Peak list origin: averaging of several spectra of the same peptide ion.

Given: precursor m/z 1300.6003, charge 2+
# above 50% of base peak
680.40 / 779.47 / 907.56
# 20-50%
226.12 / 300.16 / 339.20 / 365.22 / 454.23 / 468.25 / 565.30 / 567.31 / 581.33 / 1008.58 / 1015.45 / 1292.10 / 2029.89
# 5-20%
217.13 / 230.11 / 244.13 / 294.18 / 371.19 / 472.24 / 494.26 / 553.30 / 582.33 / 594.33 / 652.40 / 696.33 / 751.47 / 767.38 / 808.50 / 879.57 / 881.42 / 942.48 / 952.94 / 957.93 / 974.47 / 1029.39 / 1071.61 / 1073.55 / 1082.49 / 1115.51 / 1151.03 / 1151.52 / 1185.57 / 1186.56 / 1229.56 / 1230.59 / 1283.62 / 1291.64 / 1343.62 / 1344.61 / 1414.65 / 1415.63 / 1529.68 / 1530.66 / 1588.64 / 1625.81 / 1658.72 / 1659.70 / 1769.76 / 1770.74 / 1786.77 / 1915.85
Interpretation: DAIATVN(deam)KQEDANFSNNAMAEAFK [probable, 95%]
Modified residues: deamidation on N7
Organism: Escherichia coli
Ions assigned:
294.18,y2
300.16,b3
365.22,y3
371.19,b4
454.23,b5-H2O
472.24,b5
494.26,y4
553.30,b6-H2O
565.30,y5
696.33,y6
767.38,y7
881.42,y8
942.48,b9
952.94,b18(2+)
957.93,y17(2+)
1015.45,y18(2+)
1082.49,y10
1115.51,y20(2+)
1151.03,y21(2+)
1151.52,y21(2+) M+1
1186.56,b11
1229.56,y11
1292.10,precursor-NH3(2+)
1343.62,y12
1344.61,y12 M+1
1414.65,y13
1415.63,y13 M+1
1529.68,y14
1658.72,y15
1659.70,y15 M+1
1769.76,y16-NH3
1770.74,y16-NH3 M+1
1786.77,y16
2029.89,y18

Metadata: The origin of the sample is Escherichia coli. The spectra were recorded with HCD fragmentation.